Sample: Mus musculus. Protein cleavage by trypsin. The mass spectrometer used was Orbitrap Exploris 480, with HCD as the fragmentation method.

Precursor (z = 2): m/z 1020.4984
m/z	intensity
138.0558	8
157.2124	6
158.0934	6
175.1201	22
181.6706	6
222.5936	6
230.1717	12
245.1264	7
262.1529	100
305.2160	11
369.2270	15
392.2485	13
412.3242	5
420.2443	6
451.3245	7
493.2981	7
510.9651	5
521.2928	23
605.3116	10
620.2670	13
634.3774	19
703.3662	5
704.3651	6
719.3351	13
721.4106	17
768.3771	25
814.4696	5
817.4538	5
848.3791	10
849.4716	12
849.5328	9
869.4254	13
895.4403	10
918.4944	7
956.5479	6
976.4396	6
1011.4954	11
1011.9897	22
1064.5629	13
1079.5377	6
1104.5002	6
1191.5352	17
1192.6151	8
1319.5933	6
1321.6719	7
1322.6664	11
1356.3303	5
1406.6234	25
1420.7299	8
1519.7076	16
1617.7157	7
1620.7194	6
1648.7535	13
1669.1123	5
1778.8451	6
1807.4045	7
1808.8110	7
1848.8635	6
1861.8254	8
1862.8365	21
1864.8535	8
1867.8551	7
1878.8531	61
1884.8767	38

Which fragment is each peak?
175.12: y1 +R, 262.15: y2 +S, 620.27: y5 +NED, 719.34: y6 +V, 848.38: y7 +E, 976.44: y8 +Q, 1104.50: y9 +Q, 1191.54: y10 +S, 1319.59: y11 +Q, 1406.62: y12 +S, 1519.71: y13 +L, 1648.75: y14 +E, 392.25: b1 +(+304.21)-S, 521.29: b2 +E, 634.38: b3 +L, 721.41: b4 +S, 849.47: b5 +Q, 1064.56: b7 +SQ, 1192.62: b8 +Q, 1321.67: b9 +E, 1420.73: b10 +V, 1778.85: b13 +NED, 158.09: y1-NH3, 245.13: y2-NH3, 918.49: b6-H2O, 1848.86: b14-NH3, 493.30: a2, 1011.50: p-H2O++, 1011.99: p-NH3++, 305.22: whole tag, 1322.67: b9 13C

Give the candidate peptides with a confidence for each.
1. (+304.21)-SELSQSQQEVNEDSR [99%]

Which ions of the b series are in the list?
b1, b2, b3, b4, b5, b7, b8, b9, b10 and b13.

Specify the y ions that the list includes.
y1, y2, y5, y6, y7, y8, y9, y10, y11, y12, y13 and y14.

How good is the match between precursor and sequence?
Theoretical m/z 1020.4937; mass error +4.6 ppm.

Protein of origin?
Mutated in colorectal cancers (Mcc, E9PWI3), residues 290 to 304.